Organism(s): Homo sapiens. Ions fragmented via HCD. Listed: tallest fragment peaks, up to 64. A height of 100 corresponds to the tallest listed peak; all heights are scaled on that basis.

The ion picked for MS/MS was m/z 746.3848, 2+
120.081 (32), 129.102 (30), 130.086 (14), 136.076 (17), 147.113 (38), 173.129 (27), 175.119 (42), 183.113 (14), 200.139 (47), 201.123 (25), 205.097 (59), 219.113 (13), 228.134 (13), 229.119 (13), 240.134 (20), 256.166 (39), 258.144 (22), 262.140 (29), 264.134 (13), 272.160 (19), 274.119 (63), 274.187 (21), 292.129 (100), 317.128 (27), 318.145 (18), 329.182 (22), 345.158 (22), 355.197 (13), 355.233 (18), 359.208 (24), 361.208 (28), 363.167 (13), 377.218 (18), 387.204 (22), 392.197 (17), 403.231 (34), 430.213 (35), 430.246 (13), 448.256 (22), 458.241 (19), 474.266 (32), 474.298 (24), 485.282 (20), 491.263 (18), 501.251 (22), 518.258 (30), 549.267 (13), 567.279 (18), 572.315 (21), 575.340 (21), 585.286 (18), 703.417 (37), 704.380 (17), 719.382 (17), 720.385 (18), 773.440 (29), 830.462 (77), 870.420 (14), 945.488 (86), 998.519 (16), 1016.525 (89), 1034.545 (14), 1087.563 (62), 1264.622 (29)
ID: FGSLAAN[+0.9840]GPTTLVDK (99%)
Molecular formula: C66H106N16O23; Error: -4.4 ppm; Share of listed intensity explained: 56%; Bonds covered: 11 of 14; Source protein: Nuclear pore complex protein Nup50 (NUP50, Q9UKX7); Location: 113-127; Residues whose order the peaks leave open: F1-G2, P9-T10, T11-L12
Peak labels:
120.081 32 imm F
129.102 30 y1-H2O+
130.086 14 y1-NH3+
136.076 17 unassigned
147.113 38 y1+
173.129 27 internal-SL-CO
175.119 42 unassigned
183.113 14 internal-SL-H2O
200.139 47 unassigned
201.123 25 internal-SL
205.097 59 b2+
219.113 13 unassigned
228.134 13 unassigned
229.119 13 unassigned
240.134 20 internal-GSL-H2O
256.166 39 internal-LAA
258.144 22 internal-GSL
262.140 29 y2+
264.134 13 a3+
272.160 19 internal-SLA
274.119 63 b3-H2O+
274.187 21 unassigned
292.129 100 b3+
317.128 27 unassigned
318.145 18 unassigned
329.182 22 internal-GSLA
345.158 22 unassigned
355.197 13 unassigned
355.233 18 unassigned
359.208 24 unassigned
361.208 28 y3+
363.167 13 unassigned
377.218 18 unassigned
387.204 22 b4-H2O+
392.197 17 unassigned
403.231 34 unassigned
430.213 35 unassigned
430.246 13 unassigned
448.256 22 unassigned
458.241 19 b5-H2O+
474.266 32 unassigned
474.298 24 unassigned
485.282 20 unassigned
491.263 18 unassigned
501.251 22 unassigned
518.258 30 unassigned
549.267 13 unassigned
567.279 18 unassigned
572.315 21 unassigned
575.340 21 y5+
585.286 18 unassigned
703.417 37 unassigned
704.380 17 unassigned
719.382 17 unassigned
720.385 18 unassigned
773.440 29 y7+
830.462 77 y8+
870.420 14 unassigned
945.488 86 y9+
998.519 16 y10-H2O+
1016.525 89 y10+
1034.545 14 unassigned
1087.563 62 y11+
1264.622 29 unassigned